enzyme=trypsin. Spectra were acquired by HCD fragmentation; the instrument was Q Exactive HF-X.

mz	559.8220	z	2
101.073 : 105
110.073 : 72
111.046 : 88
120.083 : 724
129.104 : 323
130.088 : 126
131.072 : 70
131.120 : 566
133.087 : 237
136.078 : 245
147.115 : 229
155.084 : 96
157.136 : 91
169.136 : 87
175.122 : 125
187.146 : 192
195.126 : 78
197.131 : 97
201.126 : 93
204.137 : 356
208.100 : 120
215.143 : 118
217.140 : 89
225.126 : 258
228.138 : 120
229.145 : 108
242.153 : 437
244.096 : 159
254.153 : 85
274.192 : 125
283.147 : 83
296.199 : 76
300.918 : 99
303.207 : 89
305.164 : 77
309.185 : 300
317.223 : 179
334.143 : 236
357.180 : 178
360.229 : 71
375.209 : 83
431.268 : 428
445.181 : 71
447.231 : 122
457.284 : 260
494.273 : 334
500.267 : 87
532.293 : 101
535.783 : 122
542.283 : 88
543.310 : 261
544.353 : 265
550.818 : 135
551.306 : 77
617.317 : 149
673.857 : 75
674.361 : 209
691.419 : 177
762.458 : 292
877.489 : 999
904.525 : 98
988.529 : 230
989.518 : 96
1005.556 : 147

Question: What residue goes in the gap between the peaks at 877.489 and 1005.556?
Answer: They sit 128.067 apart, and that matches glutamine (Q) (residue mass 128.059).

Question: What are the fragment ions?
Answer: y_1 +K (147.115); y_2 +G (204.137); y_3 +I (317.223); y_4 +N (431.268); y_5 +I (544.353); y_6 +F (691.419); y_7 +A (762.458); y_8 +D (877.489); y_9 +Q (1005.556); b_2 +IQ (242.153); b_3 +D (357.180); y_1-H2O (129.104); y_1-NH3 (130.088); y_9-NH3 (988.529); y_9-H2O²⁺ (494.273); b_2-NH3 (225.126); prec-H2O²⁺ (550.818); prec-NH3²⁺ (551.306); internal IN (228.138); internal QD (244.096); internal DAF (334.143); internal FIN (375.209); internal DAFI (447.231); immonium Q (101.073); immonium F (120.083)

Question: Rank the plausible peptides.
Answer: IQDAFINIGK
Confidence in the match: 99%